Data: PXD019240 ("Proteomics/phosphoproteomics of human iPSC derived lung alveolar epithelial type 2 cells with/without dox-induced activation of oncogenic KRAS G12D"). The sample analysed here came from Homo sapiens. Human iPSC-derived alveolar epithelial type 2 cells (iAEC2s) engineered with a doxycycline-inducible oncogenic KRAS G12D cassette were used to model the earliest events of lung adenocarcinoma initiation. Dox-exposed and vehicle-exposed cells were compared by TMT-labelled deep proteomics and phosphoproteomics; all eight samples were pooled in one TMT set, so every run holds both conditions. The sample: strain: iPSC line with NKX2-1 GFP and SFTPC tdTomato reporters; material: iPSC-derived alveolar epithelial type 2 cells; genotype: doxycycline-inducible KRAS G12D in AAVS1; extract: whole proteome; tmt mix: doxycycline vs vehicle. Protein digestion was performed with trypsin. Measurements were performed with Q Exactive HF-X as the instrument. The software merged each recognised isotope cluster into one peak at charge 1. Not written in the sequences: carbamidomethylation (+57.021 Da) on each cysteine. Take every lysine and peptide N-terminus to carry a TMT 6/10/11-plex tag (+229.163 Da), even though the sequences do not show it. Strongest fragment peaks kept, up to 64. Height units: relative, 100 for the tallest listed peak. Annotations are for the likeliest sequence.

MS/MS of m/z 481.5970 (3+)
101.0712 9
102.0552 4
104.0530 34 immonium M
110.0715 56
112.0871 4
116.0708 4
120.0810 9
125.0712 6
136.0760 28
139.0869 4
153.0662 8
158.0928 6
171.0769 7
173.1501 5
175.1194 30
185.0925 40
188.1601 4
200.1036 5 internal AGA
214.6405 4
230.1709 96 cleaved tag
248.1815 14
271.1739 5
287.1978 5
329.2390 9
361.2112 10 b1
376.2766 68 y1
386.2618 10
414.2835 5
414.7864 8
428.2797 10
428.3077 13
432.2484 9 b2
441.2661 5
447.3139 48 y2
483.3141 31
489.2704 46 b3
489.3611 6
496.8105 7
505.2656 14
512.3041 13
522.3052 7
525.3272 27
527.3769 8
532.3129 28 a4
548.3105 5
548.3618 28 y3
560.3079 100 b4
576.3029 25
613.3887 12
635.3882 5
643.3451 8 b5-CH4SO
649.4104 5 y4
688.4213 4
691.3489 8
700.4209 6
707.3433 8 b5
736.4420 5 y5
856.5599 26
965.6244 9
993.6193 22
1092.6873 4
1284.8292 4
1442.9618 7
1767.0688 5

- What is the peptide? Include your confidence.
  MAGAM(+15.99)STTAK - almost certain, 99%

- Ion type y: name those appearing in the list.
  y1, y2, y3, y4 and y5.